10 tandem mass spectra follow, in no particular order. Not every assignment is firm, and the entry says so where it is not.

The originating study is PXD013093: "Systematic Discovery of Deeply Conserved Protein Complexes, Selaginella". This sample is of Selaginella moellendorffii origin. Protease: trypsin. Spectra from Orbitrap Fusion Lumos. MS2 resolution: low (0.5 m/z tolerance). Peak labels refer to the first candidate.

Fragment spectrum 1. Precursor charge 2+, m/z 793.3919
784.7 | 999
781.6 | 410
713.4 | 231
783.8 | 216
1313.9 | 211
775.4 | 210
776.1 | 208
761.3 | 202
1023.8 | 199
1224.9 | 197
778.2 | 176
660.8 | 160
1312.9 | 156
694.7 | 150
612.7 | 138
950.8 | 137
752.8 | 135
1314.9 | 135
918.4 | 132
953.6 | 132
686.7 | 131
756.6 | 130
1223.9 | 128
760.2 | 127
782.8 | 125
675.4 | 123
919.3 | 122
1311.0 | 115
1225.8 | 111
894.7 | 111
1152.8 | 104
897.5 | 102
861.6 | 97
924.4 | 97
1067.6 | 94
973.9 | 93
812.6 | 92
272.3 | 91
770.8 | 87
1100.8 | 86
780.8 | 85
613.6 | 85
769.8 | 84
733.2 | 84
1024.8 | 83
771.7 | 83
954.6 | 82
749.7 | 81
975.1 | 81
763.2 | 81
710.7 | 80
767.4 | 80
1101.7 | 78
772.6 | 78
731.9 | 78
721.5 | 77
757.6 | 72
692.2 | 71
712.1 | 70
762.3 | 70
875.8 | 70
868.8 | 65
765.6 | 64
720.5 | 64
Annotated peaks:
| m/z | ion |
|---|---|
| 694.7 | y6 |
| 781.6 | y7 +S |
| 894.7 | y8 +I |
| 1023.8 | y9 +E |
| 1152.8 | y10 +E |
| 1223.9 | y11 +A |
| 612.7 | y11²⁺ |
| 1311.0 | y12 +S |
| 675.4 | b6-NH3 |
| 875.8 | b8-NH3 |
| 784.7 | prec-H2O²⁺ |
| 782.8 | y7 iso1 |
| 1024.8 | y9 iso1 |
Best hit: QFSAEEISSM(ox)VLTK
Reliability: confident, 99%
Formula: C68H112N16O25S | Bond coverage: 7 of 13 | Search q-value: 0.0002 | Residues the ladder does not order: Q1-F2, S9-K14

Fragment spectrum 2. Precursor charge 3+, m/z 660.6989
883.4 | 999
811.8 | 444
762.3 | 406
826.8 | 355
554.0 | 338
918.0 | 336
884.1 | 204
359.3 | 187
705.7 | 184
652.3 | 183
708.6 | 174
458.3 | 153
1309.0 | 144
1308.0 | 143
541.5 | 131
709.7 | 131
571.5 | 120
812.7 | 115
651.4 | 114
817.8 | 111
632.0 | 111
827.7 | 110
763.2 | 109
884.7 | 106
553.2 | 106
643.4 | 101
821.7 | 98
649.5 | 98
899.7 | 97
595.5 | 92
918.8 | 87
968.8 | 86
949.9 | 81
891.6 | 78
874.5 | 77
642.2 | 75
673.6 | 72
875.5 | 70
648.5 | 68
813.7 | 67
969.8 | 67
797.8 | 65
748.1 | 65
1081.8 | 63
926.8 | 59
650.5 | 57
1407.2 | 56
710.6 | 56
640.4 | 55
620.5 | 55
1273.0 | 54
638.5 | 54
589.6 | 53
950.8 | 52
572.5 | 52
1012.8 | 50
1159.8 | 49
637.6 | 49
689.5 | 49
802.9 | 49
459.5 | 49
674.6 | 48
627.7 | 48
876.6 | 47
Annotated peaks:
| m/z | ion |
|---|---|
| 359.3 | y3 +PDK |
| 571.5 | y5 +IV |
| 708.6 | y6 +H |
| 821.7 | y7 +I |
| 968.8 | y8 +F |
| 1081.8 | y9 +L |
| 541.5 | y9²⁺ |
| 826.8 | y14²⁺ |
| 883.4 | y15²⁺ +L |
| 632.0 | y16³⁺ +K |
| 673.6 | b6 |
| 899.7 | b8 +PE |
| 1159.8 | b10 +LF |
| 705.7 | b12²⁺ +IH |
| 811.8 | b14²⁺ +IV |
| 918.0 | b16²⁺ +PD |
| 458.3 | y4 or b4 |
| 762.3 | y13²⁺ or b13²⁺ |
| 572.5 | y5 iso1 |
| 969.8 | y8 iso1 |
Best hit: SKLESQPELFIHIVPDK
Reliability: confident, 99%
Formula: C91H146N22O27 | Bond coverage: 11 of 16 | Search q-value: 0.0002 | Residues the ladder does not order: E4-Q6, P7-E8, I13-V14, P15-D16

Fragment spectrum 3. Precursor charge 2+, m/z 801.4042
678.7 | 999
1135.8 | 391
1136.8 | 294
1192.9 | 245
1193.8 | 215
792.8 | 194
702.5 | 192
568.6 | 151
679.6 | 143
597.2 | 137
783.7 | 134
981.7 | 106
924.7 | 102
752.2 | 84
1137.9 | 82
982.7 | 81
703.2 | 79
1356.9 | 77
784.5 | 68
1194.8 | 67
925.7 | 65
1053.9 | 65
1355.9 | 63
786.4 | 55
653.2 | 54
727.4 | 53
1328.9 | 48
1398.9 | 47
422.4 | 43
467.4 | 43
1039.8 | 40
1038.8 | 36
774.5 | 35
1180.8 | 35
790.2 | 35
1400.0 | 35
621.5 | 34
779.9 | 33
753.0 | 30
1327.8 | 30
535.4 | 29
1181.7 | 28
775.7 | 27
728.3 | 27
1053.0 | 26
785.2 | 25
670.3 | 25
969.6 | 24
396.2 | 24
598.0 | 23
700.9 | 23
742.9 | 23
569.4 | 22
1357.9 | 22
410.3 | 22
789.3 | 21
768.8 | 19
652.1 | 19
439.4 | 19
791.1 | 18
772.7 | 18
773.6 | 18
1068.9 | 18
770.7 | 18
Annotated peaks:
| m/z | ion |
|---|---|
| 422.4 | y4 |
| 535.4 | y5 +L |
| 924.7 | y8 +PYE |
| 981.7 | y9 +G |
| 1038.8 | y10 +G |
| 1135.8 | y11 +P |
| 568.6 | y11²⁺ |
| 1192.9 | y12 +G |
| 597.2 | y12²⁺ |
| 1355.9 | y13 +Y |
| 678.7 | y13²⁺ |
| 752.2 | y14²⁺ +F |
| 410.3 | b3 +VFY |
| 467.4 | b4 +G |
| 621.5 | b6 +PG |
| 1180.8 | b11 |
| 1327.8 | b12 +F |
| 1398.9 | b13 +A |
| 1039.8 | a10 |
| 792.8 | prec-H2O²⁺ |
| 925.7 | y8 iso1 |
| 982.7 | y9 iso1 |
| 1136.8 | y11 iso1 |
| 1181.7 | b11 iso1 |
| 1193.8 | y12 iso1 |
| 1400.0 | b13 iso1 |
Best hit: VFYGPGGPYELFAGK
Reliability: confident, 99%
Formula: C79H108N16O20 | Bond coverage: 11 of 14 | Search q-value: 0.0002 | Residues the ladder does not order: P8-E10, G14-K15

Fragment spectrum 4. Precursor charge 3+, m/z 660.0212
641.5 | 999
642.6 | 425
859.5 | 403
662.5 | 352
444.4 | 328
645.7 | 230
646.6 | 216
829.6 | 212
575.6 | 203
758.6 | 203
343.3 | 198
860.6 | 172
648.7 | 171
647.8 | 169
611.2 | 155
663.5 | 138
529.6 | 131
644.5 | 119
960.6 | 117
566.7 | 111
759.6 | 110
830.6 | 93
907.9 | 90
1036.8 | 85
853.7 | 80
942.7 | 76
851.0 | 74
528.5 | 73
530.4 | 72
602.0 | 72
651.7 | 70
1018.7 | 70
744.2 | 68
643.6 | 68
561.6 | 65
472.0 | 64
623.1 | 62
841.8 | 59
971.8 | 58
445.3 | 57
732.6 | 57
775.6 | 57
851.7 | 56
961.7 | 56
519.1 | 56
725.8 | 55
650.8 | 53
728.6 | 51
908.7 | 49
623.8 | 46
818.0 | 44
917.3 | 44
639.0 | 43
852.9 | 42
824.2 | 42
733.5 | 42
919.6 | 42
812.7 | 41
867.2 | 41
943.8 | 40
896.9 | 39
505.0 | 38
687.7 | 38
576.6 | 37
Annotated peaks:
| m/z | ion |
|---|---|
| 529.6 | y5 |
| 644.5 | y6 +D |
| 758.6 | y7 +N |
| 829.6 | y8 +A |
| 942.7 | y9 +L |
| 472.0 | y9²⁺ |
| 1036.8 | b9 |
| 519.1 | b9²⁺ |
| 575.6 | b10²⁺ +L |
| 611.2 | b11²⁺ +A |
| 867.2 | b16²⁺ |
| 919.6 | b8-H2O |
| 1018.7 | b9-H2O |
| 566.7 | b10-H2O²⁺ |
| 907.9 | b17-H2O²⁺ |
| 759.6 | y7 iso1 |
| 830.6 | y8 iso1 |
| 943.8 | y9 iso1 |
Best hit: ELLDHLESVLANDPVSVK
Reliability: probable, 90%
Formula: C87H144N22O30 | Bond coverage: 6 of 17 | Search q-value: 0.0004 | Residues the ladder does not order: E1-V9, P14-S16, V17-K18

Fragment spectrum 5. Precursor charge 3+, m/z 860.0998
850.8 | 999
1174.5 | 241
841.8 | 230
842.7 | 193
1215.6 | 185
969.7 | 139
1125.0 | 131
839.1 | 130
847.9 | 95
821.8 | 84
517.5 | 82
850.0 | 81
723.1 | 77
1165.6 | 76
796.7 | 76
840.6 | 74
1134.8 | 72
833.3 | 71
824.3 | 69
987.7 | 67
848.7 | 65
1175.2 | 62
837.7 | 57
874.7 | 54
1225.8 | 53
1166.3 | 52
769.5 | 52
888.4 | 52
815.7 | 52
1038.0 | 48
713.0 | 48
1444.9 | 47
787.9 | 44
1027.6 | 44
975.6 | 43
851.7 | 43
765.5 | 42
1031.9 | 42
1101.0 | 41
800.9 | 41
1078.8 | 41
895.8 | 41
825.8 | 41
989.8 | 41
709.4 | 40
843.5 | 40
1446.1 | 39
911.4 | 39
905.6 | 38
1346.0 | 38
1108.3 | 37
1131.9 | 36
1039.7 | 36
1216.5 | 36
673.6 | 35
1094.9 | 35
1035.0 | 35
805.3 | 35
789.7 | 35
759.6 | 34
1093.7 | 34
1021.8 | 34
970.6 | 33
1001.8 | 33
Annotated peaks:
| m/z | ion |
|---|---|
| 517.5 | y5 |
| 759.6 | y7 +EL |
| 874.7 | y8 +D |
| 987.7 | y9 +I |
| 1134.8 | y10 +F |
| 1108.3 | y21²⁺ |
| 765.5 | b7 |
| 1078.8 | b10 +QNA |
| 1346.0 | b13 +PAV |
| 1444.9 | b14 +V |
| 1125.0 | b21²⁺ |
| 1174.5 | b22²⁺ +V |
| 969.7 | y9-H2O |
| 1446.1 | b14 iso1 |
Best hit: SLYSEANQNAPAVVFIDELDAVGR
Reliability: probable, 90%
Formula: C113H176N30O39 | Bond coverage: 11 of 23 | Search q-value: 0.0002 | Residues the ladder does not order: S1-Y3, S4-N7, Q8-A10, P11-V13, E18-L19, D20-A21, G23-R24

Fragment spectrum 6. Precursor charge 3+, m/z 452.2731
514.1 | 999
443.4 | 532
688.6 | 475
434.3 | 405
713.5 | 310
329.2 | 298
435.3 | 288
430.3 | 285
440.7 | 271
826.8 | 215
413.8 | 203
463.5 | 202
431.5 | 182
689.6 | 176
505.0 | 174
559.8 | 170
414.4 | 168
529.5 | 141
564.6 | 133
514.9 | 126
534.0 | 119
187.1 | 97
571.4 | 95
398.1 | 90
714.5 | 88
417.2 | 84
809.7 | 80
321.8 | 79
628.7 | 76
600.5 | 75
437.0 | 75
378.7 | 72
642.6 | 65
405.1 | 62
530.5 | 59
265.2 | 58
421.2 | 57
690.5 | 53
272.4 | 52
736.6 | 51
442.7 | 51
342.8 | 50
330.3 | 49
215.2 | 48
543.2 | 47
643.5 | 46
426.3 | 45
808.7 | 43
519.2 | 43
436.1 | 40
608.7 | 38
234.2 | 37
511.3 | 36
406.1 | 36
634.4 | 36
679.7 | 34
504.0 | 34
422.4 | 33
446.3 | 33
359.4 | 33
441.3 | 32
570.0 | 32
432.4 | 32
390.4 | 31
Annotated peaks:
| m/z | ion |
|---|---|
| 272.4 | y2 +PR |
| 329.2 | y3 +G |
| 529.5 | y5 +VT |
| 321.8 | y6²⁺ +L |
| 600.5 | b6 |
| 713.5 | b7 +L |
| 413.8 | b8²⁺ +L |
| 514.1 | b10²⁺ +VT |
| 505.0 | b10-H2O²⁺ |
| 430.3 | y4 or b4 |
| 463.5 | y9²⁺ or b9²⁺ |
| 530.5 | y5 iso1 |
| 714.5 | b7 iso1 |
Best hit: QLTSGLLLVTGPR
Reliability: confident, 99%
Formula: C60H107N17O18 | Bond coverage: 5 of 12 | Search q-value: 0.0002 | Residues the ladder does not order: Q1-L6, V9-T10, P12-R13

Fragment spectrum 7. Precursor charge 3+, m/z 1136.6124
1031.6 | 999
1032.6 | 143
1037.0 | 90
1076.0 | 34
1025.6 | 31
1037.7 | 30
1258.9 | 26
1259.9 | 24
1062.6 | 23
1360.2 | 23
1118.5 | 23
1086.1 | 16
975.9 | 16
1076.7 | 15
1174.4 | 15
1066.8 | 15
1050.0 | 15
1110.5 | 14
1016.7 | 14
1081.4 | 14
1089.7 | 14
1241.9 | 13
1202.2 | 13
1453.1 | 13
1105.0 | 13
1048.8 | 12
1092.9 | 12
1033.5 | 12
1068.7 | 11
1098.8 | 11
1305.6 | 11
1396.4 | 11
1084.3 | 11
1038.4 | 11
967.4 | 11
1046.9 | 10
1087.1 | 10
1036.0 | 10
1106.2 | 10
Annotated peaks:
| m/z | ion |
|---|---|
| 1258.9 | y11 |
| 1037.0 | b10 |
| 1076.0 | b21²⁺ |
| 1259.9 | y11 iso1 |
Best hit: RQPAGPKPGFIVEGATLETVTPVPYDVVNDLK
Reliability: possible, 60%

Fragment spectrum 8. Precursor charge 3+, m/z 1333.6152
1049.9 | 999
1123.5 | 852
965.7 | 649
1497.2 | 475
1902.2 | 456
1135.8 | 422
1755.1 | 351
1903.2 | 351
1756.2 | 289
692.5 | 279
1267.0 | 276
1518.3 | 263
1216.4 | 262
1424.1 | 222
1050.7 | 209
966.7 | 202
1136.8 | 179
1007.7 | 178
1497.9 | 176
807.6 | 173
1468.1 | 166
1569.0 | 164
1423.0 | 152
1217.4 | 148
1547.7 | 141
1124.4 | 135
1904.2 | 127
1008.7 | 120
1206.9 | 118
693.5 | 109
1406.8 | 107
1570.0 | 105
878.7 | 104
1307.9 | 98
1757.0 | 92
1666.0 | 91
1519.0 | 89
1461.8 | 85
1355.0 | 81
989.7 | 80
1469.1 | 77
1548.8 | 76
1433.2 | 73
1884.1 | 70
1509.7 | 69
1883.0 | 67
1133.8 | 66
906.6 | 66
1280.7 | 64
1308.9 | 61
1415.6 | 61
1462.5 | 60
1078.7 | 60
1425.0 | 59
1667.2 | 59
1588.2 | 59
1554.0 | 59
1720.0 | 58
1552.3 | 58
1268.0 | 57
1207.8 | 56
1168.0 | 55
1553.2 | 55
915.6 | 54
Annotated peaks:
| m/z | ion |
|---|---|
| 692.5 | y6 |
| 807.6 | y7 +D |
| 878.7 | y8 +A |
| 965.7 | y9 +S |
| 1078.7 | y10 +L |
| 1135.8 | y11 +G |
| 1206.9 | y12 +A |
| 1307.9 | y13 +T |
| 1423.0 | y14 +D |
| 1666.0 | y16 +GW |
| 1049.9 | y20²⁺ |
| 1123.5 | y21²⁺ +F |
| 1216.4 | y23²⁺ +GE |
| 1267.0 | y24²⁺ +T |
| 906.6 | b8 |
| 1007.7 | b9 +T |
| 1355.0 | b12 +PSY |
| 1468.1 | b13 +L |
| 1569.0 | b14 +T |
| 1755.1 | b16 +GE |
| 1902.2 | b17 +F |
| 1168.0 | b21²⁺ |
| 989.7 | b9-H2O |
| 1424.1 | b26-H2O²⁺ |
| 693.5 | y6 iso1 |
| 966.7 | y9 iso1 |
| 1008.7 | b9 iso1 |
| 1136.8 | y11 iso1 |
| 1207.8 | y12 iso1 |
| 1308.9 | y13 iso1 |
| 1469.1 | b13 iso1 |
| 1570.0 | b14 iso1 |
| 1667.2 | y16 iso1 |
| 1756.2 | b16 iso1 |
| 1903.2 | b17 iso1 |
Best hit: FLGPFSEQTPSYLTGEFPGDYGWDTAGLSADPETFAK
Reliability: probable, 90%
Formula: C185H256N40O60 | Bond coverage: 17 of 36 | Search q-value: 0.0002 | Residues the ladder does not order: F1-Q8, P10-Y12, G15-E16, P18-Y21, G22-W23, P32-K37

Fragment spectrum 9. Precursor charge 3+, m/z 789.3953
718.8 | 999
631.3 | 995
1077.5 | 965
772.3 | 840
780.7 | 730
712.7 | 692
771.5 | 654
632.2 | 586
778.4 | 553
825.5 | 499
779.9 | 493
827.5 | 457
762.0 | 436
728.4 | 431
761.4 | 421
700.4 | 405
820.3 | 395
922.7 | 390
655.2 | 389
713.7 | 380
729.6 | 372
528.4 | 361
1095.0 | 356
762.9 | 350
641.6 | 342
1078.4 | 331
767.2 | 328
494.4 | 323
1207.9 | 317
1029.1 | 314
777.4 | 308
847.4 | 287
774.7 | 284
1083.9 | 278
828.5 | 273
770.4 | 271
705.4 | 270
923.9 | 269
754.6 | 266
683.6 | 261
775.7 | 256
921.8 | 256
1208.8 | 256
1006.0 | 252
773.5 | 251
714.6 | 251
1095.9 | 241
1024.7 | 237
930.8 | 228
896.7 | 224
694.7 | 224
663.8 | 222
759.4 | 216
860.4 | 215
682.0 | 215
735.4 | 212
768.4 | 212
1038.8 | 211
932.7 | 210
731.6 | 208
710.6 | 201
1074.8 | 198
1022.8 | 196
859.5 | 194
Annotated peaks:
| m/z | ion |
|---|---|
| 494.4 | y4 |
| 641.6 | y5 +M(ox) |
| 728.4 | y6 +S |
| 827.5 | y7 +V |
| 1077.5 | y20²⁺ |
| 663.8 | b14²⁺ |
| 770.4 | b16²⁺ +TL |
| 820.3 | b17²⁺ +V |
| 1024.7 | y9-NH3 |
| 828.5 | y7 iso1 |
Best hit: AAAPPPPPPEESIATLVSM(ox)GFDR
Reliability: possible, 60%

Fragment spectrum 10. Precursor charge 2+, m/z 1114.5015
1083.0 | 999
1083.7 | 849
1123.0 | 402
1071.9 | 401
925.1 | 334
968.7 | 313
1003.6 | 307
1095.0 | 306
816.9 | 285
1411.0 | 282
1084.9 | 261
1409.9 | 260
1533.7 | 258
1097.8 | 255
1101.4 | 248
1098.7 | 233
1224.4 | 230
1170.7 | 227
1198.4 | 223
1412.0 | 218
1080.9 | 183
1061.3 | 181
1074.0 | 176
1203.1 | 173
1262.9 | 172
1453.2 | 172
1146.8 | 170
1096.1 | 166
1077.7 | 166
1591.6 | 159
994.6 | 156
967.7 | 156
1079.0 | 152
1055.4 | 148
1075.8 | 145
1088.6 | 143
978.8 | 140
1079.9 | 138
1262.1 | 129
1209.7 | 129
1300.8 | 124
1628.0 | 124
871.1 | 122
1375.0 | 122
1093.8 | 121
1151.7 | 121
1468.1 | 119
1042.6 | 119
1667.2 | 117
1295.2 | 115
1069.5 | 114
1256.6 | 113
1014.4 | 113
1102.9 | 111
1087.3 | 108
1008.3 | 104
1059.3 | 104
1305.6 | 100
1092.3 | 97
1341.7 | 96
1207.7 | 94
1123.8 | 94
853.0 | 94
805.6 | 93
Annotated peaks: none made
Best hit: AM(ox)EVDEKPTEDYSDIGGLDK
Reliability: probable, 90%
Formula: C93H146N22O39S | Bond coverage: 0 of 19 | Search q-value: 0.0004 | Residues the ladder does not order: A1-K20